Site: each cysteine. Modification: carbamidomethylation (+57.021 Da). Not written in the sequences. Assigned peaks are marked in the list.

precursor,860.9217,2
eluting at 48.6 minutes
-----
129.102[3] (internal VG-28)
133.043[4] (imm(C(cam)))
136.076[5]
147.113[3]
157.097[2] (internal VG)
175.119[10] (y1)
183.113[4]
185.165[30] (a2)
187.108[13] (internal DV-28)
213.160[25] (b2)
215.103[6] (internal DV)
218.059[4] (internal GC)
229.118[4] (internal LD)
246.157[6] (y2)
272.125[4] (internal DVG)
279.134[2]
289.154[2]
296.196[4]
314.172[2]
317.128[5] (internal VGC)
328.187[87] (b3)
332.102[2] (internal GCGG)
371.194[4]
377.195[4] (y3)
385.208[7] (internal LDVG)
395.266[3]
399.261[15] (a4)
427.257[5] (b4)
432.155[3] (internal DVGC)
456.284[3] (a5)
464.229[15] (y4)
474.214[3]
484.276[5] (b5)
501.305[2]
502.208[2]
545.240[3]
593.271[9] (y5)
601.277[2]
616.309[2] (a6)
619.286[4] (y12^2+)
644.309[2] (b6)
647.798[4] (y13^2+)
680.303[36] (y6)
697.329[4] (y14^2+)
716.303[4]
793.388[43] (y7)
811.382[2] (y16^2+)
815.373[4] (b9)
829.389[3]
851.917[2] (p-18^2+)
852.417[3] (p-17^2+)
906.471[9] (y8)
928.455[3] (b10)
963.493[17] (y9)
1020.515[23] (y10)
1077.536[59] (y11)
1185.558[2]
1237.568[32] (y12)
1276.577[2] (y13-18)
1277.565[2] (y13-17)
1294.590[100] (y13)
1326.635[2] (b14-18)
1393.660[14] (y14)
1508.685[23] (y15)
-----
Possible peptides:
* VLDVGCGGGILSESMAR 0.99
Calculated monoisotopic mass: 1719.8284 Da
Precursor error: +0.3 ppm
Share of listed intensity explained: 93%
Bonds covered: 16 of 16
Protein: Ubiquinone biosynthesis O-methyltransferase (ubiG, Q7N2M5)
Position in protein: 60-76
Taxon: Photorhabdus laumondii
Precursor neutral mass: 1719.829 Da

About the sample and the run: The biological material was derived from Photorhabdus laumondii. The sample was digested using trypsin. The instrument used was Q Exactive.